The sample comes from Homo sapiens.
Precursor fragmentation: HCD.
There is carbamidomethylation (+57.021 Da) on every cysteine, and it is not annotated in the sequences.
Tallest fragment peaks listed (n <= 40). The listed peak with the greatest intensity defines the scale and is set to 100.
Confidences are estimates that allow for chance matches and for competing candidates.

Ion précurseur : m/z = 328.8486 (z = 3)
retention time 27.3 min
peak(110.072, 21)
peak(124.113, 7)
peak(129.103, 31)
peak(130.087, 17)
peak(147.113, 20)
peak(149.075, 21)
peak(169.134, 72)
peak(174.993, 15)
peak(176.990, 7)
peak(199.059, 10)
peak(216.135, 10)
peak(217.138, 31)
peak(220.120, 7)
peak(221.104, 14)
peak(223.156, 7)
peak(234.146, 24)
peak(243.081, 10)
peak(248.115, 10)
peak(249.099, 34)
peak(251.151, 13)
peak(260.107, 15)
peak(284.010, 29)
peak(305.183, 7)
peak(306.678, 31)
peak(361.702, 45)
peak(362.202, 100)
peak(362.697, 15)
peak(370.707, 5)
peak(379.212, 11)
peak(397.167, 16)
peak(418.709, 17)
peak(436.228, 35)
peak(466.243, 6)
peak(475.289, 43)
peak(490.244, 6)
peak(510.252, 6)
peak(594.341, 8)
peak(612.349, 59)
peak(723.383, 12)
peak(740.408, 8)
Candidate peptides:
  LMQHLGASK - 0.99
Chemical formula: C42H73N13O12S
Precursor error: +1.8 ppm
Bond coverage: 8 of 8
Precursor neutral mass: 983.524 Da
Residues whose order the peaks leave open: none
Fragment assignments:
147.113	y1
234.146	y2
305.183	y3
362.202	y4
475.289	y5
612.349	y6
306.678	y6++
740.408	y7
370.707	y7++
436.228	y8++
510.252	b4
129.103	y1-H2O
130.087	y1-NH3
216.135	y2-H2O
594.341	y6-H2O
723.383	y7-NH3
361.702	y7-H2O++
217.138	a2
223.156	internal-HL-CO
251.151	internal-HL
260.107	internal-MQ
379.212	internal-QHL
397.167	internal-MQH
110.072	H immonium